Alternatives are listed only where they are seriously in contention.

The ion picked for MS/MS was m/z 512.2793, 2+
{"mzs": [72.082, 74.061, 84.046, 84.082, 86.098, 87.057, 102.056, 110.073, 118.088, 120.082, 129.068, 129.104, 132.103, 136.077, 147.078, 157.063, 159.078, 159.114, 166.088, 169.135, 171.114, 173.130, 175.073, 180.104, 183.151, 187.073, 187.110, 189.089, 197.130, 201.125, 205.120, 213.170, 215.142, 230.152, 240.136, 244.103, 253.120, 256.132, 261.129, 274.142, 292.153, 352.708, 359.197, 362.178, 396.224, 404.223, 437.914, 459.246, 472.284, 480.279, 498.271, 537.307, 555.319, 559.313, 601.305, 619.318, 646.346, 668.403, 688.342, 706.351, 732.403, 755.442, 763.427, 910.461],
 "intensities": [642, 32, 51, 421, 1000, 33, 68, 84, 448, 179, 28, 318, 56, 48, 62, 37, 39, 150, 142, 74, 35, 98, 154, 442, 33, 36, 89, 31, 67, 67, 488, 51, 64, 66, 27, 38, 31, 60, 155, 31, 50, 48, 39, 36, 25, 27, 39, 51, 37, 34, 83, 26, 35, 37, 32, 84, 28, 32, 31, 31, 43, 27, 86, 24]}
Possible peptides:
1) LM(+15.99)TKEISSV (confident)
Molecular formula: C43H78N10O16S
Monoisotopic mass: 1022.5318 Da
Mass error: +12.0 ppm
Cleavages seen: 7 of 8
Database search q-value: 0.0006
From protein: DNA-dependent protein kinase catalytic subunit (PRKDC, P78527)
Location: 3482-3490
Species: Homo sapiens
Order not shown by the fragments: K4-E5
Explained peaks: y1 +V = 118.088, y2 +S = 205.120, y3 +S = 292.153, y7 = 763.427, y8 +M(+15.99) = 910.461, b2 +LM(+15.99) = 261.129, b3 +T = 362.178, b5 +KE = 619.318, b6 +I = 732.403, y2-H2O = 187.110, y3-H2O = 274.142, b2-CH4SO = 197.130, b5-CH4SO = 555.319, b5-H2O = 601.305, b6-CH4SO = 668.403, b7-CH4SO = 755.442, precursor-CH4SO 2+ = 480.279, internal SS-CO = 147.078, internal SS-H2O = 157.063, internal IS-CO = 173.130, internal SS = 175.073, internal IS = 201.125, internal TK = 230.152, internal TKE = 359.197, internal TKEI = 472.284, immonium V = 72.082, immonium T = 74.061, immonium E-H2O = 84.046, immonium K-NH3 = 84.082, immonium L/I = 86.098, immonium E = 102.056

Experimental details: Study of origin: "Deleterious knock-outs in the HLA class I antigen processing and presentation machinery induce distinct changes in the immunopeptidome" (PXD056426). The sample comes from Homo sapiens. Recorded for this sample: strain: HAP1; material: cultured cells; extract: HLA class I immunopeptides (W6/32 immunoprecipitation). Note that the peptides were measured with no protease digestion. Acquisition details: instrument Q Exactive HF, fragmentation HCD.